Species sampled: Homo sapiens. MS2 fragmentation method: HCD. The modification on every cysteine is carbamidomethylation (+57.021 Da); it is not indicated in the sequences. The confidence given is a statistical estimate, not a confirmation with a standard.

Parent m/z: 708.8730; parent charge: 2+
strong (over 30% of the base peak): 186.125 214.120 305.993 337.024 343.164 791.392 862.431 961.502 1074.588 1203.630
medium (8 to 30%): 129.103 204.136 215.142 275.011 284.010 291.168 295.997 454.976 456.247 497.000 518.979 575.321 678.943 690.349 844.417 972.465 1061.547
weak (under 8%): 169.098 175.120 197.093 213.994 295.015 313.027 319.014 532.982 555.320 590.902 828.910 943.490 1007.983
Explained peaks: 204.136 -> y2, 291.168 -> y3, 575.321 -> y7, 690.349 -> y8, 791.392 -> y9, 862.431 -> y10, 961.502 -> y11, 1074.588 -> y12, 1203.630 -> y13, 214.120 -> b2, 343.164 -> b3, 456.247 -> b4, 555.320 -> b5, 129.103 -> y1-18, 844.417 -> y10-18, 943.490 -> y11-18, 197.093 -> b2-17, 186.125 -> a2
Top candidate: NVEIVATDGGGLSGK
Assignment confidence: almost certain
Modifications: none | Monoisotopic mass: 1415.7256 Da | Error: +4.1 ppm | Matched intensity: 67% | Bonds covered: 9 of 14 | Taxon: Homo sapiens | Precursor neutral mass: 1415.731 Da | Stretches of unproven order: N1-V2, G9-L12, G14-K15